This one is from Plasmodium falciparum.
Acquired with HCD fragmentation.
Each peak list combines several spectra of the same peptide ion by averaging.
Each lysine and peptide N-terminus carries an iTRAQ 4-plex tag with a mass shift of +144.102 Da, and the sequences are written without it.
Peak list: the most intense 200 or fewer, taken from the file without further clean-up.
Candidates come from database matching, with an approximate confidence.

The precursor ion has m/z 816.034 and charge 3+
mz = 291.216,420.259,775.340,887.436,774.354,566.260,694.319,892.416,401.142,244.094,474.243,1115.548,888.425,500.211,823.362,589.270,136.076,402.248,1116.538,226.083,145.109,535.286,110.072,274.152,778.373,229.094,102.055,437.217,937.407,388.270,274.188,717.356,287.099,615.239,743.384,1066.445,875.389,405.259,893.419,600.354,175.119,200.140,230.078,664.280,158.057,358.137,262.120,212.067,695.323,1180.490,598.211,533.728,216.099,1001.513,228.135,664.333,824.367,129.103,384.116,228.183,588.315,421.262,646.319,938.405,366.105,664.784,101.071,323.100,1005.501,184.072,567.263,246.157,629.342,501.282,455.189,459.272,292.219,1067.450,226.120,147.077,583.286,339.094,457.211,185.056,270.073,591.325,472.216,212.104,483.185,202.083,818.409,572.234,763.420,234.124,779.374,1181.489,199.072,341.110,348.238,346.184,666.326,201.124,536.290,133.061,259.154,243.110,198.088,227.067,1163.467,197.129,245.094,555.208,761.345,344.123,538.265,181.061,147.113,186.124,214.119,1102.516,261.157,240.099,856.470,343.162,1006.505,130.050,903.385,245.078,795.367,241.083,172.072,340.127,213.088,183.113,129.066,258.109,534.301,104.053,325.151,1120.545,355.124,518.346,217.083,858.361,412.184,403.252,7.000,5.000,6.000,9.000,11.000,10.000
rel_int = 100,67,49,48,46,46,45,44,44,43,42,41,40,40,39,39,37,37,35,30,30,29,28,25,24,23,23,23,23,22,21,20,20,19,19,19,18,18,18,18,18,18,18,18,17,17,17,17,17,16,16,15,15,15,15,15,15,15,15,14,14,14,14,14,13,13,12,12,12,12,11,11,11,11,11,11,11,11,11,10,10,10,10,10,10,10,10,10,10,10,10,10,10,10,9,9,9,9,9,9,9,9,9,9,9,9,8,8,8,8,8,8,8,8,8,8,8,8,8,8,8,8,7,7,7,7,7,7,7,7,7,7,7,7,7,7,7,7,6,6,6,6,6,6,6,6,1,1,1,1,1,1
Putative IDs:
* EYEQENENFNINNEDEK (prob. 99%)
Modifications: only the fixed ones; Elemental formula: C97[13C]6H152N26[15N]2O41; Intensity explained: 39%
Marked peaks:
immonium Q	101.071
immonium E	102.055
immonium Y	136.076
intact tag	145.109
a_1	246.157
b_1	274.152
y_1-NH3	274.188
y_1	291.216
y_1 isotope	292.219
internal NEN-H2O	340.127
internal NEN	358.137
y_2-H2O	402.248
y_2-H2O isotope	403.252
y_2	420.259
y_2 isotope	421.262
b_2	437.217
y_3	535.286
y_3 isotope	536.290
a_3	538.265
b_3	566.260
b_3 isotope	567.263
y_4-H2O	646.319
y_4	664.333
a_4	666.326
b_4	694.319
b_4 isotope	695.323
y_5-NH3	761.345
y_5	778.373
y_5 isotope	779.374
a_5	795.367
b_5	823.362
b_5 isotope	824.367
y_6-NH3	875.389
y_6	892.416
y_6 isotope	893.419
b_6	937.407
b_6 isotope	938.405
y_7	1005.501
y_7 isotope	1006.505
b_7	1066.445
b_7 isotope	1067.450
y_8-NH3	1102.516
b_8-NH3	1163.467
b_8	1180.490
b_8 isotope	1181.489